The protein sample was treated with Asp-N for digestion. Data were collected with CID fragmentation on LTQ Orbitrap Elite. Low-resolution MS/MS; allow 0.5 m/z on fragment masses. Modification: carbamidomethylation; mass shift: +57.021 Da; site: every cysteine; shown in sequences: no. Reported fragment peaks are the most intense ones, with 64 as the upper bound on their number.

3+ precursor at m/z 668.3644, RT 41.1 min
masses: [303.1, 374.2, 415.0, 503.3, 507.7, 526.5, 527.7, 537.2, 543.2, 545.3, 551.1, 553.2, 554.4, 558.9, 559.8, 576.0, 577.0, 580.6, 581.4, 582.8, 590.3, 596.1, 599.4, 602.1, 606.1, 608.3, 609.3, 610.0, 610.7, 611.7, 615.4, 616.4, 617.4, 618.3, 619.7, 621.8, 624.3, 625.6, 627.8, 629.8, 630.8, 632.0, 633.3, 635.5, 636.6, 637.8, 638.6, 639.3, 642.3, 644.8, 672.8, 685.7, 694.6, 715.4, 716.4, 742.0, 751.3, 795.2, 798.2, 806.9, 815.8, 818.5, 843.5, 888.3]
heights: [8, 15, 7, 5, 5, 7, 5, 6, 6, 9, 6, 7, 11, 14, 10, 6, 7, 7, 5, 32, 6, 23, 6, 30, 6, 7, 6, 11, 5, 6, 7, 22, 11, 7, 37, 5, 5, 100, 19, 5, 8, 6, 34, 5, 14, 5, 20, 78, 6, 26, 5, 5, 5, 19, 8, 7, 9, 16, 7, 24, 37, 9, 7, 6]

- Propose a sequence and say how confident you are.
  EERKERFNAKVIEAGRA, probability 99%

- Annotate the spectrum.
  303.1,y3
374.2,y4
503.3,y5
545.3,b8^2+
582.8,y15^3+
616.4,y6
617.4,y6 isotope
625.6,y16^3+
644.8,b10^2+
715.4,y7
716.4,y7 isotope
751.3,b12^2+
795.2,y14^2+
815.8,b13^2+
843.5,y8

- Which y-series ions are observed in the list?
  y3, y4, y5, y6, y7, y8, y14, y15 and y16.

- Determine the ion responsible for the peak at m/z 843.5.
  The peak at m/z 843.5 is y8: the last 8 residues (KVIEAGRA), charge 1+.

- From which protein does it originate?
  Large ribosomal subunit protein uL18A (rpl501, P52822), residues 278 to 294 (other genes whose proteins hold it: 1).

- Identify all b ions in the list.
  b8, b10, b12 and b13.